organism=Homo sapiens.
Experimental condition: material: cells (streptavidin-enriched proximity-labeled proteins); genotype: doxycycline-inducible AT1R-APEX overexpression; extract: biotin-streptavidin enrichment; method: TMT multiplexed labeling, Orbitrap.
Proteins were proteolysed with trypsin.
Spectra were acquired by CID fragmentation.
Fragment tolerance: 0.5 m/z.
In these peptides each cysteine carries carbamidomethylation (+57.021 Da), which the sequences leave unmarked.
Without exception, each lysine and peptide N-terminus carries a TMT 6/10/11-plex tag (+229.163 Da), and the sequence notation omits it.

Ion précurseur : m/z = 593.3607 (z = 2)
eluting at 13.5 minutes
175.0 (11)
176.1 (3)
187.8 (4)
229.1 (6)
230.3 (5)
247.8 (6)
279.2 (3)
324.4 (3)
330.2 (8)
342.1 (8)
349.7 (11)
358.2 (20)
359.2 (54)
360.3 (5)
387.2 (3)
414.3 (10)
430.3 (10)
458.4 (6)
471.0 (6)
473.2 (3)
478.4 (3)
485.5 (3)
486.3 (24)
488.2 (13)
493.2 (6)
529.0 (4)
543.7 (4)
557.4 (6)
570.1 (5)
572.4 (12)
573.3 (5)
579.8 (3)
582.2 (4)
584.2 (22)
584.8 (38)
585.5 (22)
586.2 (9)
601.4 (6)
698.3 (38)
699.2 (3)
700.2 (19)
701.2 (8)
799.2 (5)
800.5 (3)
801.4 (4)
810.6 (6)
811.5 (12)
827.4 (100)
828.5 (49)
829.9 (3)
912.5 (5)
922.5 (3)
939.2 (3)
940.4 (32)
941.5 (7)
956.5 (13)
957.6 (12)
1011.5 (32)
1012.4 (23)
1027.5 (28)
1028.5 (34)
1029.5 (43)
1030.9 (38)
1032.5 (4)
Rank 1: QQVIELAR
Match confidence: almost certain, 99%
Could also be: none in contention
Precursor error: -1.0 ppm; Backbone bonds with an ion: 7 of 7; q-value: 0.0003; From protein: Metalloreductase STEAP2 (STEAP2, Q8NFT2); Location: 176-183
Ions assigned: b5 (827.4) | y3 (359.2) | b4 (698.3) | b6 (940.4) | b7 (1011.5) | b2 (486.3) | b7 13C (1012.4) | parent-H2O²⁺ (584.2) | b1 (358.2) | y4 (488.2) | y7-NH3 (811.5) | y1 (175.0) | a1 (330.2) | b6 13C (941.5) | y5 (601.4) | y2-NH3 (229.1) | a6 (912.5) | y3 13C (360.3) | b4 13C (699.2) | b6-H2O (922.5)